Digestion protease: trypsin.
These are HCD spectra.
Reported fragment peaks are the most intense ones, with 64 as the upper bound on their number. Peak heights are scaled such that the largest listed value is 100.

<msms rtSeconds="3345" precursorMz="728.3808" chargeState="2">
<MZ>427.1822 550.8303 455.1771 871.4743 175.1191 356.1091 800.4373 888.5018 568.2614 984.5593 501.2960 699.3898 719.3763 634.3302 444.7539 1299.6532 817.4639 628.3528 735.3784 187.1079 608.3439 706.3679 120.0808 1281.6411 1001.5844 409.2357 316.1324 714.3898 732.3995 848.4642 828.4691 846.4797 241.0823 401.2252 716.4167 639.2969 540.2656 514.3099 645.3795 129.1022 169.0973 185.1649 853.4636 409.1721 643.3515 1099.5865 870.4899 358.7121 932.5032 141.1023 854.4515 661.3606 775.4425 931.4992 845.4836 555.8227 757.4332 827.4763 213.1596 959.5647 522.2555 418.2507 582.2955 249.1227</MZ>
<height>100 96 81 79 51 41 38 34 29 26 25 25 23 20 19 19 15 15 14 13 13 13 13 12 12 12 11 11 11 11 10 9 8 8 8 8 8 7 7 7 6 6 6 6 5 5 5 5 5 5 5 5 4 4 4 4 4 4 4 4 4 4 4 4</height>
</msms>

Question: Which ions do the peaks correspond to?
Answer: 175.1191 y1; 418.2507 y3; 645.3795 y5; 716.4167 y6; 358.7121 y6^2; 817.4639 y7; 409.2357 y7^2; 888.5018 y8; 444.7539 y8^2; 1001.5844 y9; 501.2960 y9^2; 550.8303 y10^2; 608.3439 y11^2; 241.0823 b2; 356.1091 b3; 455.1771 b4; 568.2614 b5; 639.2969 b6; 1281.6411 b12; 401.2252 y3-17; 514.3099 y4-17; 628.3528 y5-17; 699.3898 y6-17; 800.4373 y7-17; 870.4899 y8-18; 871.4743 y8-17; 984.5593 y9-17; 427.1822 a4; 540.2656 a5; 719.3763 parent-18^2; 185.1649 int. VI-28; 213.1596 int. VI

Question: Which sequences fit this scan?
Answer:
1. (-17.03)-QEDVIATANLSRR | secure

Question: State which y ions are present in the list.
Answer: y1, y3, y5, y6, y7, y8, y9, y10 and y11.

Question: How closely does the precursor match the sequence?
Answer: The mass error is -0.5 ppm, as the calculated m/z is 728.3812.